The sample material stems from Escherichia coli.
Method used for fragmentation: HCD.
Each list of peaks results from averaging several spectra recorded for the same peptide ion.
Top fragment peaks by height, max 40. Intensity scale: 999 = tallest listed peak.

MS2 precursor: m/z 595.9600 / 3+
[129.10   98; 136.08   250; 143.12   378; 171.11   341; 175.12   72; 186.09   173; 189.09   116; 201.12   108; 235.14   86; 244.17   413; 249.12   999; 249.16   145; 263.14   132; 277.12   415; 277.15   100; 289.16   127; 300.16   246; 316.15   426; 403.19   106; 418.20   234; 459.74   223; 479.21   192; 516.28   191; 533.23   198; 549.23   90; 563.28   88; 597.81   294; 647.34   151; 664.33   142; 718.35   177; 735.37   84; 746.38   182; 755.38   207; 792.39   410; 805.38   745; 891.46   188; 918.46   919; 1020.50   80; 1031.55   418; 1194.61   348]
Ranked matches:
* FESEVYILSK(+57.02)DEGGR - fairly high, 95%
Molecular formula: C78H120N20O28 | Matched intensity: 72% | Bond coverage: 11 of 14 | Order not shown by the fragments: F1-E2, S3-E4
Explained peaks:
[129.10   98 ?; 136.08   250 Y immonium; 143.12   378 ?; 171.11   341 ?; 175.12   72 y1; 186.09   173 ?; 189.09   116 ?; 201.12   108 int LS; 235.14   86 int VY-CO; 244.17   413 ?; 249.12   999 a2; 249.16   145 int YI-CO; 263.14   132 int VY; 277.12   415 b2; 277.15   100 int YI; 289.16   127 y3; 300.16   246 ?; 316.15   426 int SEV; 403.19   106 y7++; 418.20   234 y4; 459.74   223 y8++; 479.21   192 int SEVY; 516.28   191 y9++; 533.23   198 y5; 549.23   90 ?; 563.28   88 ?; 597.81   294 y10++; 647.34   151 y11++; 664.33   142 ?; 718.35   177 y6; 735.37   84 ?; 746.38   182 y13-H2O++; 755.38   207 y13++; 792.39   410 ?; 805.38   745 y7; 891.46   188 ?; 918.46   919 y8; 1020.50   80 ?; 1031.55   418 y9; 1194.61   348 y10]